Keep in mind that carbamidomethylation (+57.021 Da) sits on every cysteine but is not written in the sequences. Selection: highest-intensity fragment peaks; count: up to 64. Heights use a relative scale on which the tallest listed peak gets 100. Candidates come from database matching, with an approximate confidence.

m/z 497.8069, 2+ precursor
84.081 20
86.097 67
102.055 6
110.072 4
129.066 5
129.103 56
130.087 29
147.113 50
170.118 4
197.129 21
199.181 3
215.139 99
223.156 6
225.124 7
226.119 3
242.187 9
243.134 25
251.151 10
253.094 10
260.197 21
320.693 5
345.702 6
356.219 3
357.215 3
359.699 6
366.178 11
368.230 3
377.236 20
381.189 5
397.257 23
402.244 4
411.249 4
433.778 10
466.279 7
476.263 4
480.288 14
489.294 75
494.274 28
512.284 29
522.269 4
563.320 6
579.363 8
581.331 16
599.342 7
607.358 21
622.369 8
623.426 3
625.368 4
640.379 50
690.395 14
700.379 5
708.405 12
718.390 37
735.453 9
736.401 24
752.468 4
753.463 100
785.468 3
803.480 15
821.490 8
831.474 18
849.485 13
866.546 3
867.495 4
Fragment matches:
y1 147.113
y3 397.257
y4 512.284
y5 625.368
y6 753.463
y6 2+ 377.236
y1-H2O 129.103
y1-NH3 130.087
y4-H2O 494.274
b2-NH3 225.124
b5-NH3 581.331
b7-NH3 831.474
precursor-NH3 2+ 489.294
internal-KLN(deam) 357.215
internal-N(deam)IH 366.178
immonium K-NH3 84.081
immonium L/I 86.097
immonium H 110.072
Putative peptide: (ac)-AKKLN(deam)IHK
Probability: 80%
Close rivals: (ac)-AKKLN(deam)HIK (20%)
Precursor neutral mass: 993.599 Da

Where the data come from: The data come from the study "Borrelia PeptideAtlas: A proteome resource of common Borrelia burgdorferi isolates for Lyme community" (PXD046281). The sample originates from Borreliella burgdorferi. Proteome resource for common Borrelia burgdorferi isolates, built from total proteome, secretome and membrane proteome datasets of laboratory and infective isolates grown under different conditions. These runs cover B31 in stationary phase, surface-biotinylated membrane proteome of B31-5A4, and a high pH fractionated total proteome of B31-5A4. The sample: run type: fraction series; strain: B31-5A4; extract: total proteome, high pH reversed-phase fractionation; fraction: fraction 13.